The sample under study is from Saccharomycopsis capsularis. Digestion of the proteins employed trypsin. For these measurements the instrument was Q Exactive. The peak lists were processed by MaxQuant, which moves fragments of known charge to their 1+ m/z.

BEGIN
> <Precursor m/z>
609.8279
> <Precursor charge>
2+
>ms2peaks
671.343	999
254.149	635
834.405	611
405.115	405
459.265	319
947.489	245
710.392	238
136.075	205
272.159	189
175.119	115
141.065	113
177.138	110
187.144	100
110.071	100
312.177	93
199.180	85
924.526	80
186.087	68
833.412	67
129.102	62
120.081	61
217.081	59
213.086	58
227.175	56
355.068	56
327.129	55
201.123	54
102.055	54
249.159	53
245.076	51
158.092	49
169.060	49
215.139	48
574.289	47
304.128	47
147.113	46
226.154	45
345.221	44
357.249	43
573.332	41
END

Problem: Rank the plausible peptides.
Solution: GTIIYPDNIGR, probability 0.99

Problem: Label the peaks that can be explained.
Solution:
y6+: 671.343
b3-H2O+: 254.149
y7+: 834.405
y4+: 459.265
y8+: 947.489
Imm-Y: 136.075
b3+: 272.159
y1+: 175.119
b2-H2O+: 141.065
TI-CO internal: 187.144
II-CO internal: 199.180
PD internal: 213.086
II internal: 227.175
PDN internal: 327.129
y1-NH3+: 158.092
TI internal: 215.139
y5+: 574.289
y3+: 345.221